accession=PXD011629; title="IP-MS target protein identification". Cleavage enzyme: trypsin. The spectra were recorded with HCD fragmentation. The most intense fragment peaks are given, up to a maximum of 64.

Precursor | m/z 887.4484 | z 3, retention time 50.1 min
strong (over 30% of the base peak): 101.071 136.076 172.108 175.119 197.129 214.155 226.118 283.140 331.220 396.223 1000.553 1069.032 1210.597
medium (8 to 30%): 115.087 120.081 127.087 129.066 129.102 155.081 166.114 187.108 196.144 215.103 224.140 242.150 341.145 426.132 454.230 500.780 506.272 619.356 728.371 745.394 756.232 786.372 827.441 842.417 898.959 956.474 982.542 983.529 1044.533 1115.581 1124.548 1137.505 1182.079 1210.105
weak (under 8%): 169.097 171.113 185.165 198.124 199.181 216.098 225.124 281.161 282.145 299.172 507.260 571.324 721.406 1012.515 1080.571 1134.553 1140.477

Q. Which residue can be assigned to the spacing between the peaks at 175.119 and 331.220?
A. The distance between the peaks is 156.101, which fits the residue mass of arginine (R), 156.101.

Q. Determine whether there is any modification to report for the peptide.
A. No, nothing to report.

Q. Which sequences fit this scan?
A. QLGPQPQDIIYYEDGVVPTTDRR
Posterior probability: 0.99

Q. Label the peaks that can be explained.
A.
| m/z | ion |
|---|---|
| 175.119 | y1 +R |
| 331.220 | y2 +R |
| 166.114 | y2 2+ |
| 745.394 | y6 |
| 1000.553 | y9 +GVV |
| 500.780 | y9 2+ |
| 1115.581 | y10 +D |
| 842.417 | y14 2+ |
| 898.959 | y15 2+ +I |
| 956.474 | y16 2+ +D |
| 1069.032 | y18 2+ +PQ |
| 1210.105 | y21 2+ +GPQ |
| 242.150 | b2 +QL |
| 299.172 | b3 +G |
| 396.223 | b4 +P |
| 728.371 | y6-NH3 |
| 827.441 | y7-NH3 |
| 982.542 | y9-H2O |
| 983.529 | y9-NH3 |
| 1124.548 | y19-NH3 2+ |
| 224.140 | b2-H2O |
| 225.124 | b2-NH3 |
| 281.161 | b3-H2O |
| 282.145 | b3-NH3 |
| 506.272 | b5-H2O |
| 507.260 | b5-NH3 |
| 101.071 | a1 |
| 214.155 | a2 |
| 127.087 | int. GP-CO |
| 155.081 | int. GP |
| 171.113 | int. LG |
| 197.129 | int. VP |
| 198.124 | int. PQ-CO |
| 226.118 | int. PQ |
| 283.140 | int. GPQ |
| 341.145 | int. PQD |
| 454.230 | int. PQDI |
| 136.076 | immonium Y |

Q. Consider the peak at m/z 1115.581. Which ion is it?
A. That's y10 at m/z 1115.581, in other words the last 10 residues (DGVVPTTDRR), charge 1+.

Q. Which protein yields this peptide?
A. T-cell antigen CD7 (CD7, P09564, Homo sapiens), residues 61 to 83.

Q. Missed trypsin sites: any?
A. The count is 1, after R22.

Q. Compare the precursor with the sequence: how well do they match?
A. Calculation gives m/z 887.4487, hence an error of -0.3 ppm.